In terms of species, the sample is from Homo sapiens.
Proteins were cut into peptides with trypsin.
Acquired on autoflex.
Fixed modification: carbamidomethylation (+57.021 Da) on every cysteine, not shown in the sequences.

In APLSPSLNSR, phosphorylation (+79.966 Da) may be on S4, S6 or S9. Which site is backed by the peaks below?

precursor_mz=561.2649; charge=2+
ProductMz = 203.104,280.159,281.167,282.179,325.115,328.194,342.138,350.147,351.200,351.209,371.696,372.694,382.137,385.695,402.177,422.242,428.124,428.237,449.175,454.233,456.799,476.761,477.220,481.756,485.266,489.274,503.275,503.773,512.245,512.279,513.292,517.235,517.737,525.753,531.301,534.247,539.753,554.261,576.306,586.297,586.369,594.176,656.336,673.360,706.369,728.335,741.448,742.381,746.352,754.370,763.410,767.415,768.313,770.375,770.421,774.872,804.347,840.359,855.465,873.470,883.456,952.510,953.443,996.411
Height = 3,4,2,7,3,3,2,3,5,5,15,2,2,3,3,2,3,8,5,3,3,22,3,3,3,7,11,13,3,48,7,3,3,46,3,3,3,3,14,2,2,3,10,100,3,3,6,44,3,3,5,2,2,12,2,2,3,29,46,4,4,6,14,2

Site assignment: S4 (APLS[Phospho]PSLNSR). Supporting ion data: b4 at 449.175, y5 at 576.306 and y6 at 673.360. Fit: S4, not S6. Ion(s) y4 at 489.274, y5 at 576.306 and y6 at 673.360: match for S4, no match for S9.

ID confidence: 0.99
Peak labels: b3 282.179, b4-H3PO4 351.200, y7-H3PO4++ 371.696, y8-H3PO4++ 428.237, b4 449.175, y9-H3PO4++ 476.761, y8++ 477.220, y4 489.274, precursor-H3PO4++ 512.279, y9-NH3++ 517.235, y9-NH3++ isotope 517.737, y9++ 525.753, y5 576.306, y6-NH3 656.336, y6 673.360, b7-H2O 728.335, y7-H3PO4 742.381, b7 746.352, y7 840.359, y8-H3PO4 855.465, y9-H3PO4 952.510, y8 953.443